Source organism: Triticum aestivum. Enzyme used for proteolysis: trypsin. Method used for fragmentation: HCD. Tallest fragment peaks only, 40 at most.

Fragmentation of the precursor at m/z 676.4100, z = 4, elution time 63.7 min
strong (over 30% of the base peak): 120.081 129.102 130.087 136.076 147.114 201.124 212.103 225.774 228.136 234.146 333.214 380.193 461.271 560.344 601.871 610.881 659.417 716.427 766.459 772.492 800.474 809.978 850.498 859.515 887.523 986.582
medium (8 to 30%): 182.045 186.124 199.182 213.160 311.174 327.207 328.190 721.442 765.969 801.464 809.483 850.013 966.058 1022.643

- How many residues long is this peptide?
  26 residues.

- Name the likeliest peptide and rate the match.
  GKLNGIALRVPTPNVSVVDLVVQVSK (confidence 90%)

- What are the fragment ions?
  147.114 -> y1, 234.146 -> y2, 333.214 -> y3, 461.271 -> y4, 560.344 -> y5, 659.417 -> y6, 772.492 -> y7, 887.523 -> y8, 986.582 -> y9, 186.124 -> b2, 1022.643 -> b10, 610.881 -> b12 2+, 716.427 -> b14 2+, 765.969 -> b15 2+, 809.483 -> b16 2+, 966.058 -> b19 2+, 129.102 -> y1-H2O, 130.087 -> y1-NH3, 601.871 -> b12-H2O 2+, 800.474 -> b16-H2O 2+, 850.013 -> b17-H2O 2+, 850.498 -> b17-NH3 2+, 212.103 -> internal PN, 213.160 -> internal LV, 228.136 -> internal LN, 311.174 -> internal PNV, 328.190 -> internal VDL, 809.978 -> b16 2+ isotope